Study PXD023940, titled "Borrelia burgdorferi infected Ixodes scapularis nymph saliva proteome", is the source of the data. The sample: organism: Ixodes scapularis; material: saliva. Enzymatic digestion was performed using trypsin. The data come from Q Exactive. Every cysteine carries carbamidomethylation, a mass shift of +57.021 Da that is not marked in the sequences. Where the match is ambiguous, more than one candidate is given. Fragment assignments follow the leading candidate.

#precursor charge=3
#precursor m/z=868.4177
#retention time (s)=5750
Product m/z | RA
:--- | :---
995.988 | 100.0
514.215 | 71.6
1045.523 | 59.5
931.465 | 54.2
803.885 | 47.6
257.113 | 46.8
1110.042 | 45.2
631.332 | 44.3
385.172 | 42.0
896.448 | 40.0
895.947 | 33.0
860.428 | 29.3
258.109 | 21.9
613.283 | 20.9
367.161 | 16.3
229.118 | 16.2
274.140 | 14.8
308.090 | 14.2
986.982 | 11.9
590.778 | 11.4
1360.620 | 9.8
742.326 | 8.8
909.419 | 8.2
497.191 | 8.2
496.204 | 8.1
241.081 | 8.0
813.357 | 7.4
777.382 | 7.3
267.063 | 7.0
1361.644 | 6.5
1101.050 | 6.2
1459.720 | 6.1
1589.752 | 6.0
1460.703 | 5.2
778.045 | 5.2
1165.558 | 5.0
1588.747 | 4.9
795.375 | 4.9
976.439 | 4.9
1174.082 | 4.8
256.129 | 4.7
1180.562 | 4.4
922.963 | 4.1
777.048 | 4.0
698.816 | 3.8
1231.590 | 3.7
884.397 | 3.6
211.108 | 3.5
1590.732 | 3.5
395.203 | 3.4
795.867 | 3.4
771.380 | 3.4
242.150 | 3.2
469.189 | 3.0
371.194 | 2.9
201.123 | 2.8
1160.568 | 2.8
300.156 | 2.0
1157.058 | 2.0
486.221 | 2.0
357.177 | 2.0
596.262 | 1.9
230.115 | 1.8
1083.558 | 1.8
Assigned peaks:
- 229.12: a2
- 230.12: internal QE-28
- 242.15: internal LQ
- 257.11: b2
- 258.11: internal QE
- 300.16: internal VEA
- 357.18: a3
- 367.16: b3-18
- 371.19: internal LQE
- 385.17: b3
- 395.20: y3
- 486.22: a4
- 496.20: b4-18
- 497.19: b4-17
- 514.22: b4
- 590.78: y9^2+
- 596.26: b5-17
- 613.28: b5
- 631.33: y5
- 698.82: y11^2+
- 742.33: b6
- 795.38: y13-17^2+
- 803.89: y13^2+
- 813.36: b7
- 860.43: y14^2+
- 884.40: b8
- 895.95: y15^2+
- 896.45: y15^2+ M+1
- 909.42: y7
- 931.47: y16^2+
- 986.98: y17-18^2+
- 995.99: y17^2+
- 1045.52: y18^2+
- 1110.04: y19^2+
- 1165.56: y20-17^2+
- 1588.75: y13-18
- 1589.75: y13-18 M+1
Proposed peptide: [Formyl]-DLQEVEAALPITDRDYDHVYGR
Confidence: 0.65